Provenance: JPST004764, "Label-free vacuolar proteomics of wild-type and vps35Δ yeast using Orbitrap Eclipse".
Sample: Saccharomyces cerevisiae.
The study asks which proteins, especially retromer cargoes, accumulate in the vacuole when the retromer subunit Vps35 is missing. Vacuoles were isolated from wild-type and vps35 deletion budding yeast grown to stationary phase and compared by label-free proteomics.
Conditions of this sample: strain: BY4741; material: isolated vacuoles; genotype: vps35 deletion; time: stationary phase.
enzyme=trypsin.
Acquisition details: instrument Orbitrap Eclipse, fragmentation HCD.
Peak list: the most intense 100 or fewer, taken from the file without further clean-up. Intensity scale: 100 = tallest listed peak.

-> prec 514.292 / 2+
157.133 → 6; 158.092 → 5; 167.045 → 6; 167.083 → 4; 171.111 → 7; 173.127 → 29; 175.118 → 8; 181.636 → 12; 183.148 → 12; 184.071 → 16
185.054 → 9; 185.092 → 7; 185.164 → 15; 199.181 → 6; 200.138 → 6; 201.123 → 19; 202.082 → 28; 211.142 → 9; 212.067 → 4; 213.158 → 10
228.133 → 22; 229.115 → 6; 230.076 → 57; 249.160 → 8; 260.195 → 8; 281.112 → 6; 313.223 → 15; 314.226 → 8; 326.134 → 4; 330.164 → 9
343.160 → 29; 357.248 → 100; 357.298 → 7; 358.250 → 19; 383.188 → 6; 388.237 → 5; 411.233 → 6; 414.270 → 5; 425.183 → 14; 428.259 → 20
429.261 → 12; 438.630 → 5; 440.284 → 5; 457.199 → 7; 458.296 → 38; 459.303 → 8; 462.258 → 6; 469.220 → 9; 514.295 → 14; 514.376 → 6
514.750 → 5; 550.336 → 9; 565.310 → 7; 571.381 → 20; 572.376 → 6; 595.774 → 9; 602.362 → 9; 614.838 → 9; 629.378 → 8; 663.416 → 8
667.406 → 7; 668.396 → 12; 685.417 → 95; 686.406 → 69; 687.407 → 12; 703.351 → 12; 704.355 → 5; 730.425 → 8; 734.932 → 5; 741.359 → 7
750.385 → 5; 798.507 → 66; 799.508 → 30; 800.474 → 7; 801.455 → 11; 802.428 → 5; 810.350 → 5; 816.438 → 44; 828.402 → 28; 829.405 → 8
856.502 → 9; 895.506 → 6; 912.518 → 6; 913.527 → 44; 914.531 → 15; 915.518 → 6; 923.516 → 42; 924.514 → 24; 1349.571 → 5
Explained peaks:
ion	m/z
y2 +LK	260.195
y3 +P	357.248
y4 +T	458.296
y5 +L	571.381
y6 +N	685.417
y7 +L	798.507
y8 +D	913.527
b2 +ND	230.076
b3 +L	343.160
b4 +N	457.199
y4-H2O	440.284
y6-H2O	667.406
y6-NH3	668.396
b2-H2O	212.067
b3-NH3	326.134
b7-H2O	750.385
a2	202.082
parent^2+	514.295
internal-PL-CO	183.148
internal-LN-CO	200.138
internal-DL-CO	201.123
internal-PL	211.142
internal-LN	228.133
internal-DL	229.115
y3 13C	358.250
y4 13C	459.303
y7 13C	799.508
y8 13C	914.531
Best hit: NDLNLTPLK
Estimated confidence: 0.99
Share of listed intensity explained: 50%; Bonds covered: 7 of 8; From protein: Ino eighty subunit 1 (IES1, P43579); Species: Saccharomyces cerevisiae; Neutral mass: 1026.569 Da; Residues the ladder does not order: L8-K9